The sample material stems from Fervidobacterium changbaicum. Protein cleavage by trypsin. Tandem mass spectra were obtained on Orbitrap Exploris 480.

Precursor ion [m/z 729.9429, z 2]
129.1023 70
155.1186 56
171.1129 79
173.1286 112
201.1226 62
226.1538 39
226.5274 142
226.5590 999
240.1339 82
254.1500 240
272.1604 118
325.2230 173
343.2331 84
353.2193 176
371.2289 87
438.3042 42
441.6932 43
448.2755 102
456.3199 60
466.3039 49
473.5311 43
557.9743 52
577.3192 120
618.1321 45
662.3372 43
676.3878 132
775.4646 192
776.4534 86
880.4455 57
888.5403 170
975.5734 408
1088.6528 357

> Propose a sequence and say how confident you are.
LGTVLSLVVESTLK
Probability correct: 99%

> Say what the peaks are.
975.5734 is y9; 1088.6528 is y10; 254.1500 is b3-H2O; 353.2193 is b4-H2O; 888.5403 is y8; 676.3878 is y6; 577.3192 is y5; 272.1604 is b3; 173.1286 is int. TV-CO; 448.2755 is y4; 371.2289 is b4; 343.2331 is y3-H2O; 171.1129 is b2; 129.1023 is y1-H2O; 201.1226 is int. TV; 466.3039 is b5-H2O